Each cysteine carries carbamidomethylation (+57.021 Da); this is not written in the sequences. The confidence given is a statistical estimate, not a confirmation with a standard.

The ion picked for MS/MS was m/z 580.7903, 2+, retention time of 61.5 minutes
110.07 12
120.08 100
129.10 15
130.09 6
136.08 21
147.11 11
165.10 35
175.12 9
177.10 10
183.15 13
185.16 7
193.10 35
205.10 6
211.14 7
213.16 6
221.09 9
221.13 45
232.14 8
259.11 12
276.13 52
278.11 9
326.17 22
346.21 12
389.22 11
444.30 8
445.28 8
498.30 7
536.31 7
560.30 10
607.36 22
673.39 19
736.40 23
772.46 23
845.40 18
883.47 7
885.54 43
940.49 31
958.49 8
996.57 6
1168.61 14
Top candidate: GYGFEYIVGR 99%
Modified residues: none
Formula: C55H77N13O15
Monoisotopic mass: 1159.5662 Da
Bonds covered: 7 of 9
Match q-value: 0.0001
Protein: Anion exchange protein (slc4a1a, Q7ZZJ7)
Species: Danio rerio
Measured neutral mass: 1159.566 Da
Annotation:
110.07 12 ?
120.08 100 imm(F)
129.10 15 ?
130.09 6 ?
136.08 21 imm(Y)
147.11 11 ?
165.10 35 ?
175.12 9 y1
177.10 10 ?
183.15 13 ?
185.16 7 ?
193.10 35 a2
205.10 6 ?
211.14 7 ?
213.16 6 ?
221.09 9 b2
221.13 45 ?
232.14 8 y2
259.11 12 ?
276.13 52 ?
278.11 9 b3
326.17 22 ?
346.21 12 ?
389.22 11 ?
444.30 8 y4
445.28 8 ?
498.30 7 ?
536.31 7 ?
560.30 10 ?
607.36 22 y5
673.39 19 ?
736.40 23 y6
772.46 23 ?
845.40 18 ?
883.47 7 y7
885.54 43 ?
940.49 31 y8
958.49 8 ?
996.57 6 ?
1168.61 14 ?
Apparently also in the isolation window: FQLVLDVAQK (2+), giving y1 = 147.11, b2 = 276.13, y3 = 346.21, b3 = 389.22, y4 = 445.28, y5 = 560.30, y6 = 673.39, y7 = 772.46, y8 = 885.54

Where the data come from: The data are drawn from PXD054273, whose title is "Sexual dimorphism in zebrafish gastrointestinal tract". Taxonomy: Danio rerio. Recorded for this sample: material: gastrointestinal tract. Proteolysis: trypsin. Data were collected with HCD fragmentation on Q Exactive HF.